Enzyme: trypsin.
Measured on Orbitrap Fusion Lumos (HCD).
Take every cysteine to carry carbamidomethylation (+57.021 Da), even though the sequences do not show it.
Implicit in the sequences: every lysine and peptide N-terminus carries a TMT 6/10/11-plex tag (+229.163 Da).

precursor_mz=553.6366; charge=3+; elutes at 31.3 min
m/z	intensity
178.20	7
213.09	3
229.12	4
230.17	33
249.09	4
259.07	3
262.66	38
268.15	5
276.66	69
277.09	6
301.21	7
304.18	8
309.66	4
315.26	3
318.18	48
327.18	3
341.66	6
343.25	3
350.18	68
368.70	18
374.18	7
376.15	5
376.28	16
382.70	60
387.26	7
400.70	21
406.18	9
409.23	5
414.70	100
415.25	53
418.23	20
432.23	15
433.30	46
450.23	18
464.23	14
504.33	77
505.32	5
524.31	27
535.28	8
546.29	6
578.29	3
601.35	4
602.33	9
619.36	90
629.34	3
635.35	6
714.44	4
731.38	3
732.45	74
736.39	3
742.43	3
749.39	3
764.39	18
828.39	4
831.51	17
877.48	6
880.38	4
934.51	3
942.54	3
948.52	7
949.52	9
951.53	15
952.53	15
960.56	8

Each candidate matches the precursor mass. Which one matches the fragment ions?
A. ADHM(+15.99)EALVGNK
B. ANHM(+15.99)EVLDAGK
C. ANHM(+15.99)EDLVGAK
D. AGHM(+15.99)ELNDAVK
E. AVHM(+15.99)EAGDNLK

B, i.e. ANHM(+15.99)EVLDAGK. How many b and y ions match? 2 for A, 15 for B, 11 for C, 2 for D and 2 for E.

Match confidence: 99%
Annotation:
376.28 y1
433.30 y2
504.33 y3
619.36 y4
732.45 y5
831.51 y6
960.56 y7
301.21 b1
415.25 b2
276.66 b3++
350.18 b4++
828.39 b5
414.70 b5++
464.23 b6++
578.29 b8++
601.35 y4-H2O
602.33 y4-NH3
714.44 y5-H2O
942.54 y7-H2O
535.28 b3-NH3
268.15 b3-NH3++
635.35 b4-CH4SO
341.66 b4-NH3++
764.39 b5-CH4SO
406.18 b5-NH3++
387.26 a2
524.31 a3
229.12 int EV
249.09 int M(+15.99)E-CO
259.07 int M(+15.99)E-H2O
277.09 int M(+15.99)E
376.15 int M(+15.99)EV
230.17 cleaved tag